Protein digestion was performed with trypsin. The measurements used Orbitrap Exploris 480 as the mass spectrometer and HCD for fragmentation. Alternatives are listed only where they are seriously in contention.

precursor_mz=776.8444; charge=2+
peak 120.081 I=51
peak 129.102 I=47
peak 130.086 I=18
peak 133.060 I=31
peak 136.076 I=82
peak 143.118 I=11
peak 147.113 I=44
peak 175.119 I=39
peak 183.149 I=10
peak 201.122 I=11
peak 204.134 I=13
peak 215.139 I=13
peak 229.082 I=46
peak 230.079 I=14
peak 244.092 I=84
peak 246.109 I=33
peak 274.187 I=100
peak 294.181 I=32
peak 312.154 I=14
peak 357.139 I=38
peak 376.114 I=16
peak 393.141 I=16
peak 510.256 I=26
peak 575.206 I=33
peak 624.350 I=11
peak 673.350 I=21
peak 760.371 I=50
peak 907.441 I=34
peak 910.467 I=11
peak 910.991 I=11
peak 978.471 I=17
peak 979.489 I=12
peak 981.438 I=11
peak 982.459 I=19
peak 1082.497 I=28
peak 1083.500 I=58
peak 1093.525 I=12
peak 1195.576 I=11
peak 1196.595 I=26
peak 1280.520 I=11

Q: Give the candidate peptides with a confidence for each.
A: [-17.0265]-QAYNDAFSHFDVR - confident, 99%

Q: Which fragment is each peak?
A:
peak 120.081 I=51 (imm. F)
peak 129.102 I=47 (n/a)
peak 130.086 I=18 (n/a)
peak 133.060 I=31 (n/a)
peak 136.076 I=82 (imm. Y)
peak 143.118 I=11 (n/a)
peak 147.113 I=44 (n/a)
peak 175.119 I=39 (y1)
peak 183.149 I=10 (n/a)
peak 201.122 I=11 (n/a)
peak 204.134 I=13 (n/a)
peak 215.139 I=13 (n/a)
peak 229.082 I=46 (n/a)
peak 230.079 I=14 (n/a)
peak 244.092 I=84 (n/a)
peak 246.109 I=33 (n/a)
peak 274.187 I=100 (y2)
peak 294.181 I=32 (n/a)
peak 312.154 I=14 (n/a)
peak 357.139 I=38 (n/a)
peak 376.114 I=16 (n/a)
peak 393.141 I=16 (internal YND)
peak 510.256 I=26 (n/a)
peak 575.206 I=33 (b5)
peak 624.350 I=11 (n/a)
peak 673.350 I=21 (y5)
peak 760.371 I=50 (y6)
peak 907.441 I=34 (y7)
peak 910.467 I=11 (n/a)
peak 910.991 I=11 (n/a)
peak 978.471 I=17 (y8)
peak 979.489 I=12 (n/a)
peak 981.438 I=11 (n/a)
peak 982.459 I=19 (n/a)
peak 1082.497 I=28 (n/a)
peak 1083.500 I=58 (n/a)
peak 1093.525 I=12 (y9)
peak 1195.576 I=11 (n/a)
peak 1196.595 I=26 (n/a)
peak 1280.520 I=11 (n/a)

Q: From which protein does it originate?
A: Haloacid dehalogenase-like hydrolase domain-containing protein At4g39970 (At4g39970, Q680K2), residues 83 to 95; it is shared, with other genes numbering 4.